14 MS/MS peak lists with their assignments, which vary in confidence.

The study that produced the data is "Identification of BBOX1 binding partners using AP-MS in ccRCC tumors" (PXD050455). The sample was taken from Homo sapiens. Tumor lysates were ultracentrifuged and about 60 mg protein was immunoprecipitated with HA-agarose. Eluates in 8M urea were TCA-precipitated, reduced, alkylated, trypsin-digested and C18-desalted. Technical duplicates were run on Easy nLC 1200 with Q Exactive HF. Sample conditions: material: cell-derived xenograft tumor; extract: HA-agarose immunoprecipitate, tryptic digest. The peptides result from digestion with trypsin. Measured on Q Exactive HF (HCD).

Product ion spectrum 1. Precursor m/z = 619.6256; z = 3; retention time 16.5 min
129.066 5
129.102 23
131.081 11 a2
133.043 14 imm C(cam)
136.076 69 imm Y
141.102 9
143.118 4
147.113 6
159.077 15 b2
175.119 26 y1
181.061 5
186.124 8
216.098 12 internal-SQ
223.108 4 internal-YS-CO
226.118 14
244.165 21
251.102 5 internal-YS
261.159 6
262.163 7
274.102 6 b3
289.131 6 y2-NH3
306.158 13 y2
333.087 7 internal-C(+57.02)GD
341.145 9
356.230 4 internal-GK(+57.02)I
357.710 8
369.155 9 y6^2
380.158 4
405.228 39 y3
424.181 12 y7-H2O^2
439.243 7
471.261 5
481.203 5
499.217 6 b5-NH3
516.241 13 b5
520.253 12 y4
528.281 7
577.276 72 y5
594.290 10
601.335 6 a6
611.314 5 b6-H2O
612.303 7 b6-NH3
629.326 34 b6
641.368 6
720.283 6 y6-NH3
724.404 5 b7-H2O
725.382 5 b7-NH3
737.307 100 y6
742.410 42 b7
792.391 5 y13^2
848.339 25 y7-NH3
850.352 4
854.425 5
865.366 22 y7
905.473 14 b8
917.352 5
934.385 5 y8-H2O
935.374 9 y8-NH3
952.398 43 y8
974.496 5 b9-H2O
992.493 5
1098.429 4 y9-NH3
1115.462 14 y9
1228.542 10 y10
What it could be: {"TGDGK(+57.02)ILYSQC(+57.02)GDVMR": "weak", "(+57.02)-TGDGKILYSQC(+57.02)GDVMR": "very weak"}
Positional isomers that this scan does not fully resolve.

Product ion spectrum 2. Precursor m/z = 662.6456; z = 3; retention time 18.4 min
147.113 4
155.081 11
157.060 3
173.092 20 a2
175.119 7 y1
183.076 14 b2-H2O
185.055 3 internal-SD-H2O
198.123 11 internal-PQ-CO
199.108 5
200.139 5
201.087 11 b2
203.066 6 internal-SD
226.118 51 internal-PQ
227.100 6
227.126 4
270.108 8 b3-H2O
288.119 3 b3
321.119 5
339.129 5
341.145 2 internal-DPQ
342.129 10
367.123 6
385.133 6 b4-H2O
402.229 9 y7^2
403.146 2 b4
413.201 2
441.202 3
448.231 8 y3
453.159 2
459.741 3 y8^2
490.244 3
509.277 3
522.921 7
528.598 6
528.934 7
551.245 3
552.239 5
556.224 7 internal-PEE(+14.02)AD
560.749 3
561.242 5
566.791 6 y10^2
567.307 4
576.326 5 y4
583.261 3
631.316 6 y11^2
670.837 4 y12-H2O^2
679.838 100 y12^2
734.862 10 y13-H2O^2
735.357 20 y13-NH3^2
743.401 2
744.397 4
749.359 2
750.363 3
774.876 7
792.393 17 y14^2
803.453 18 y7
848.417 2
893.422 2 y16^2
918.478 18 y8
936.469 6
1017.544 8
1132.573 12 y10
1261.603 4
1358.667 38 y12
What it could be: {"EASDPQPEE(+14.02)ADGGLKSWR": "strong"}
Taxon: Homo sapiens

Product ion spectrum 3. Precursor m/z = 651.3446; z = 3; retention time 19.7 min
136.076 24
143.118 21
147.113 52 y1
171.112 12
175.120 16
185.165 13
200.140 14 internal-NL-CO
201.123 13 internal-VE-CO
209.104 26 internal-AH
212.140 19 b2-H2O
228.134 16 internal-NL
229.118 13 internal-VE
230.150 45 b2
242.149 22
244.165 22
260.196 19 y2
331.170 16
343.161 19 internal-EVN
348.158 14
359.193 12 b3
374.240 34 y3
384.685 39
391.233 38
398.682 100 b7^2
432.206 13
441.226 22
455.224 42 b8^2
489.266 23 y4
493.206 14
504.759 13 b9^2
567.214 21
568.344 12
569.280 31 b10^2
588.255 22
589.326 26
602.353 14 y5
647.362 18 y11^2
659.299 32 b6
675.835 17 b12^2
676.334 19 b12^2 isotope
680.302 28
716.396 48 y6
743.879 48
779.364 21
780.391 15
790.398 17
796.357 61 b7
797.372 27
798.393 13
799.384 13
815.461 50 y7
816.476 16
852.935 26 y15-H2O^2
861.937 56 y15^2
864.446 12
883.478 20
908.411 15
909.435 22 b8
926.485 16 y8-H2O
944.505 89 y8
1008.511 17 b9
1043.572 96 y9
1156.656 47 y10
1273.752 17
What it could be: {"TKENDAHLVEVNLN(+0.98)NIK": "strong", "TKENDAHLVEVNLNN(+0.98)IK": "very weak"}
Positional isomers that this scan does not fully resolve.
Taxon: Homo sapiens

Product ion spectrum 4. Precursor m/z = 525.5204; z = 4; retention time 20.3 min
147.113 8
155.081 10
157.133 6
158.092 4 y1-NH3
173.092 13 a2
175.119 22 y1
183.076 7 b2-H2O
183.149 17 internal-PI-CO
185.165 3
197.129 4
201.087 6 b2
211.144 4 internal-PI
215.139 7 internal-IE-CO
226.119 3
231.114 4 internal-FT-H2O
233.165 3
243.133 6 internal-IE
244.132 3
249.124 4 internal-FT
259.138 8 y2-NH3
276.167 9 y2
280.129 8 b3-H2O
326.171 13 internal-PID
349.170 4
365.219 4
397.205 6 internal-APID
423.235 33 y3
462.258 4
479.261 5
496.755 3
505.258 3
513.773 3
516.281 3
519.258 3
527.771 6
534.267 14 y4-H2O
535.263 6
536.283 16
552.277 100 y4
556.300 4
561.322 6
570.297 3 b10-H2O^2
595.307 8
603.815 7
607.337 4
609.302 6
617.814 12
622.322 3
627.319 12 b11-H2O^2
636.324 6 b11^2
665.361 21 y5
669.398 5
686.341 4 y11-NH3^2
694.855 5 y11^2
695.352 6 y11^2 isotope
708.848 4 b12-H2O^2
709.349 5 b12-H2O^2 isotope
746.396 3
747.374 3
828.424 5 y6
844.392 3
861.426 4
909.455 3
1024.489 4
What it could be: {"EAPIDK(+57.02)KGNFNYIEFTR": "weak", "EAPID(+57.02)KKGNFNYIEFTR": "very weak", "EAPIDKK(+57.02)GNFNYIEFTR": "very weak"}
Positional isomers that this scan does not fully resolve.

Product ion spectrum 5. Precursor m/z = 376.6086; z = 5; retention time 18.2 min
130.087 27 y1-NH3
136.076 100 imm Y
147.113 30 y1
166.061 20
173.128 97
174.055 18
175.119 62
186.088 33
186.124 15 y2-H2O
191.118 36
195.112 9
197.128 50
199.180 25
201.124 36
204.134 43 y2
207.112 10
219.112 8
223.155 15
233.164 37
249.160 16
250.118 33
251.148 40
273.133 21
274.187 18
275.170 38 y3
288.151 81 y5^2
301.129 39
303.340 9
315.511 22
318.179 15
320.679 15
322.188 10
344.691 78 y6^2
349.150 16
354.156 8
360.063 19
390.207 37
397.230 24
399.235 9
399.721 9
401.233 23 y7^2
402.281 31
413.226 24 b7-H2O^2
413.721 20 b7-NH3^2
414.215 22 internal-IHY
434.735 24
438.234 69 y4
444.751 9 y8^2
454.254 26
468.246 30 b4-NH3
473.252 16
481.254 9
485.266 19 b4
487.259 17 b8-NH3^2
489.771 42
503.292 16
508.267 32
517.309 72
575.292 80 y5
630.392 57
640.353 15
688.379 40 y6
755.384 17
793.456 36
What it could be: {"QLKDKTEFSIIHYAGK isolated at M+1": "very strong"}
Taxon: Homo sapiens

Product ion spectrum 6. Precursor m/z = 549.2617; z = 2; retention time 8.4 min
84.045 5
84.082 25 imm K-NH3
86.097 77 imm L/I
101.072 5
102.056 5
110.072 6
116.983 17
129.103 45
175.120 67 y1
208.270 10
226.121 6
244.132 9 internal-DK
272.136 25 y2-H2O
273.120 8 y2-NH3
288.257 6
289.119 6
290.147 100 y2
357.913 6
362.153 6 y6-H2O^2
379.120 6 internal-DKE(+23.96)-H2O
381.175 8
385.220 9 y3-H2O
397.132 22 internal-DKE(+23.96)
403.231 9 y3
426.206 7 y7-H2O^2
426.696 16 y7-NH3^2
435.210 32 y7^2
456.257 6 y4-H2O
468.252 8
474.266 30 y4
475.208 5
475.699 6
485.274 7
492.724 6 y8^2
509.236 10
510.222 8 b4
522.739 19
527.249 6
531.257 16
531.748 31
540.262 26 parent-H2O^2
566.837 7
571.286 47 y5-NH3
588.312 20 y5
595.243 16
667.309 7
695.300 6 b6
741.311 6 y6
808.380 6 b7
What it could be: {"LDKENAIDR with an aluminium ion in place of three protons (+23.958 Da); the site is not settled": "weak", "LDKENALDR + an aluminium ion in place of three protons (+23.958 Da) (site open)": "weak"}
These differ only by I and L, which have the same mass.

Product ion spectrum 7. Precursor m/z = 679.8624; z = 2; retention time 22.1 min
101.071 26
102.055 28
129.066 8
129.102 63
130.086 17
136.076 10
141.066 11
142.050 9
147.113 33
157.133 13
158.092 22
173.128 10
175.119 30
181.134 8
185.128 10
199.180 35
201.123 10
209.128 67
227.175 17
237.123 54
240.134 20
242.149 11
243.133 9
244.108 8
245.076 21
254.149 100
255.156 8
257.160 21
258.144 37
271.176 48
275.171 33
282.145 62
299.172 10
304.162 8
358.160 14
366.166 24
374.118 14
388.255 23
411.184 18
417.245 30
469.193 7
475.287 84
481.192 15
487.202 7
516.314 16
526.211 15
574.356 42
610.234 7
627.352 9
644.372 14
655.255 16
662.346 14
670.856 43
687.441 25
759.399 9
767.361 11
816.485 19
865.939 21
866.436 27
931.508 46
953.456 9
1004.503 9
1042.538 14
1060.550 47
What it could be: not identified

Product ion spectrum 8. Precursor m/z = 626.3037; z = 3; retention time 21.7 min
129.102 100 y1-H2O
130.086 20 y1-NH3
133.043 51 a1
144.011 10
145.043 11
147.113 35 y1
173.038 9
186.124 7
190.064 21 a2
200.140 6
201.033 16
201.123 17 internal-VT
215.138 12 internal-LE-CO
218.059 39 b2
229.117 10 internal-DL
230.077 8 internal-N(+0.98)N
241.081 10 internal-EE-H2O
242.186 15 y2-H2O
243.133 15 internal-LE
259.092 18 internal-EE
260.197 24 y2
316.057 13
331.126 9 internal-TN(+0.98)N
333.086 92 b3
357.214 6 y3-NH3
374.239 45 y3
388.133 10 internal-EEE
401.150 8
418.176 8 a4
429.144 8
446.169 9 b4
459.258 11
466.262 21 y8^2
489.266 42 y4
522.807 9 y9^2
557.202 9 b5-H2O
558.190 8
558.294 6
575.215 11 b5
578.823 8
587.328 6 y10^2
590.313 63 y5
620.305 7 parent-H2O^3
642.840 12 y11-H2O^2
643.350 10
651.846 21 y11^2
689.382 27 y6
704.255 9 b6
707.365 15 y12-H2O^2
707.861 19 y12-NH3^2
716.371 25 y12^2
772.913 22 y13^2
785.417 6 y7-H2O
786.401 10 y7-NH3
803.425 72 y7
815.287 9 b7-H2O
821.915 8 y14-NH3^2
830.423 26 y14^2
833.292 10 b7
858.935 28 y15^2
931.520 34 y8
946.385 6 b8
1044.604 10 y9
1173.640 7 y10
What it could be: {"C(+57.02)GDLEEELKNVTN(+0.98)NLK": "strong"}
Taxon: Homo sapiens

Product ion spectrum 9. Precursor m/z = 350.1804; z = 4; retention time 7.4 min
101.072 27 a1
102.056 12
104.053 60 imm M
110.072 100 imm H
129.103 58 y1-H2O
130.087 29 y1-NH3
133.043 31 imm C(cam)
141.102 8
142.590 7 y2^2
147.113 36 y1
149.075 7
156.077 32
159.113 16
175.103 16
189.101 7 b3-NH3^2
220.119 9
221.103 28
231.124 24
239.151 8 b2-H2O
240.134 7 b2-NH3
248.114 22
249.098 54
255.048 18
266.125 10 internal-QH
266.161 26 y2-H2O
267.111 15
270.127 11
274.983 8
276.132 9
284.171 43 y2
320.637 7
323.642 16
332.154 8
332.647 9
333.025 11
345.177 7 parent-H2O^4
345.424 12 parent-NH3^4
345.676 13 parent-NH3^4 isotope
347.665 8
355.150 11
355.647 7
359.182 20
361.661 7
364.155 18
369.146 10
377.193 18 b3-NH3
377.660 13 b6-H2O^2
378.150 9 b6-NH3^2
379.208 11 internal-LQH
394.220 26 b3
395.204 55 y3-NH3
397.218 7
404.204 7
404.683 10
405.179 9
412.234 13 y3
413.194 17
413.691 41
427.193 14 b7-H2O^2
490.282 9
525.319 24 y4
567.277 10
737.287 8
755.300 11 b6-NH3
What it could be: {"QKHMC(+57.02)SVLQHK isolated at M+2": "very strong"}
Taxon: Homo sapiens

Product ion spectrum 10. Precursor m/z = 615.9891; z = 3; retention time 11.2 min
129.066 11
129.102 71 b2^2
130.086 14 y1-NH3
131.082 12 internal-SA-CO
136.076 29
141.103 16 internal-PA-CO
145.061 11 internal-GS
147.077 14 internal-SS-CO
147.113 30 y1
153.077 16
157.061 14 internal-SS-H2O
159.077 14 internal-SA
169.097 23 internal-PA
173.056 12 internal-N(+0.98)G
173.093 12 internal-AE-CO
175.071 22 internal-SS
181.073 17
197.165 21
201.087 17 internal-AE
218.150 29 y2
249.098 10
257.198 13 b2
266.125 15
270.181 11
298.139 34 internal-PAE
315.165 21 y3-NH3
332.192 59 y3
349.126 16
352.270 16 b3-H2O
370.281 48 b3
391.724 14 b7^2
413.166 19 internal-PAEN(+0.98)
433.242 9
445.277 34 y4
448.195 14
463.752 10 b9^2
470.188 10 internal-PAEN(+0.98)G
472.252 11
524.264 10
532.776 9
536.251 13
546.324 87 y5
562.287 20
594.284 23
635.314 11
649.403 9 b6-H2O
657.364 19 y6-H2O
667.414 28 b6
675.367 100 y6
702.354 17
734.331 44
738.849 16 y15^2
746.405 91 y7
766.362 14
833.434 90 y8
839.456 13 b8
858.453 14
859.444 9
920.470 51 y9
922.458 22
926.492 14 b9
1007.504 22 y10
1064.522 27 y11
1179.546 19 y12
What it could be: {"KKLPAEN(+0.98)GSSSAETLNAK": "very strong"}
Taxon: Homo sapiens

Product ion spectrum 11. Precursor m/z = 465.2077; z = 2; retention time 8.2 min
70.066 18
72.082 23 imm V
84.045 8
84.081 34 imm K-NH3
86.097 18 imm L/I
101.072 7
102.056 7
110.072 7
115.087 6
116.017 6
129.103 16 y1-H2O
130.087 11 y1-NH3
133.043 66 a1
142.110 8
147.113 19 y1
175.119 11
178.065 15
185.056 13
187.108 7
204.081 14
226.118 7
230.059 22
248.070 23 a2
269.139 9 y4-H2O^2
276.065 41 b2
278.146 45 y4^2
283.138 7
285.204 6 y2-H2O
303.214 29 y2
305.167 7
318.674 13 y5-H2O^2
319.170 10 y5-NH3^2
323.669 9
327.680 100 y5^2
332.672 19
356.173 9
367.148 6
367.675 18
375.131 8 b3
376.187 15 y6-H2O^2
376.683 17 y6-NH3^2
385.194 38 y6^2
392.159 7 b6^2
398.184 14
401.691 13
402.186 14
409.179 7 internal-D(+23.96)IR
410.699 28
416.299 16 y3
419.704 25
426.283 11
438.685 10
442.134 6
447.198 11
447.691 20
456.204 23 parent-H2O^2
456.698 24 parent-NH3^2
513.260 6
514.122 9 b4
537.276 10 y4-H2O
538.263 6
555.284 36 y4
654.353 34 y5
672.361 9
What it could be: {"C(+57.02)DVDIRK with an aluminium ion in place of three protons (+23.958 Da); the site is not settled": "strong"}

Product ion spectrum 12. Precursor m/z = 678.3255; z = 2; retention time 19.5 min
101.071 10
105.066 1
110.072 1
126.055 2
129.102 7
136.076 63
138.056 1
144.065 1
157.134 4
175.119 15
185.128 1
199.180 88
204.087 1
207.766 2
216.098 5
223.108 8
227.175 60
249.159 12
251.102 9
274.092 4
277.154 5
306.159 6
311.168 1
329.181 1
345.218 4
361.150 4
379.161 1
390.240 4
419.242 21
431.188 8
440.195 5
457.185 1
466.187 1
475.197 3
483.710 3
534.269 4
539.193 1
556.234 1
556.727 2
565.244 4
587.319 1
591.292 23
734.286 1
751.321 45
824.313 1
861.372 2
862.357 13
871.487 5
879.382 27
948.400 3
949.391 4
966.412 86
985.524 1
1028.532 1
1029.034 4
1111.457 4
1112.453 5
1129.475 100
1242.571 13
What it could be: no peptide assigned

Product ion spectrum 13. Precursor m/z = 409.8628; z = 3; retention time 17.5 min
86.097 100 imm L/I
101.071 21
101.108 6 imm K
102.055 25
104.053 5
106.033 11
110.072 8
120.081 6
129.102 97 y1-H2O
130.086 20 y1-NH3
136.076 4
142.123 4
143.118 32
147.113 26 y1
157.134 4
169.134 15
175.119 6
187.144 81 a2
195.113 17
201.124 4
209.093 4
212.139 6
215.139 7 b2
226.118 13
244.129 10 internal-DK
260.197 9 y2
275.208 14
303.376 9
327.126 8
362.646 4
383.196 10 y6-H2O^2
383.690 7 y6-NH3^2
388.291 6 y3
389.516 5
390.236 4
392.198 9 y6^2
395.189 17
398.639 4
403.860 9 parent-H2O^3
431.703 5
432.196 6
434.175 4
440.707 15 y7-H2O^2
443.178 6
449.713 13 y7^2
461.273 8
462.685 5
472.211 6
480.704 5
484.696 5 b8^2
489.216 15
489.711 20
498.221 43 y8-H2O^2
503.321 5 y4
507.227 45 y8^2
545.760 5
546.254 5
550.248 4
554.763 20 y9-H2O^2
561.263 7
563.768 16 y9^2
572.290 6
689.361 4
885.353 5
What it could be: {"TIDDLEDKLK with a calcium ion in place of two protons (+37.947 Da); the site is not settled": "strong"}
Taxon: Homo sapiens

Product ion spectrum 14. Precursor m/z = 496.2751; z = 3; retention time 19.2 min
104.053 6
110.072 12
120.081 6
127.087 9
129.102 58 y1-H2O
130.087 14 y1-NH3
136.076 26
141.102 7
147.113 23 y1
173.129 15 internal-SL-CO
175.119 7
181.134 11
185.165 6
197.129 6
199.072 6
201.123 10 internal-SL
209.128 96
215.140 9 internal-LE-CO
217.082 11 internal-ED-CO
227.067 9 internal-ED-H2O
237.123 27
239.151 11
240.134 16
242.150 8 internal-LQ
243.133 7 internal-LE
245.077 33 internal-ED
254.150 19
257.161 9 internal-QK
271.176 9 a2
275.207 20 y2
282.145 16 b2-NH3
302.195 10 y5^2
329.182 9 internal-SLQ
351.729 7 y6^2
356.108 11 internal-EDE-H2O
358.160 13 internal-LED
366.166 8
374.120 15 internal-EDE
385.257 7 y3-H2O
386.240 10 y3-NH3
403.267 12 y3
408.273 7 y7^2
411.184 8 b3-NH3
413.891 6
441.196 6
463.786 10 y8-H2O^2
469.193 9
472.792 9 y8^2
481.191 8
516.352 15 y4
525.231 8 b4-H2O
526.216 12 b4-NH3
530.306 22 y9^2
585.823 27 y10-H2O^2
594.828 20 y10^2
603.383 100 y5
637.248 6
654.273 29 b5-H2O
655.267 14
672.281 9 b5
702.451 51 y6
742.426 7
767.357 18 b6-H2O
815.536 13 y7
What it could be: {"(+57.02)-QLEDELVSLQKK": "weak"}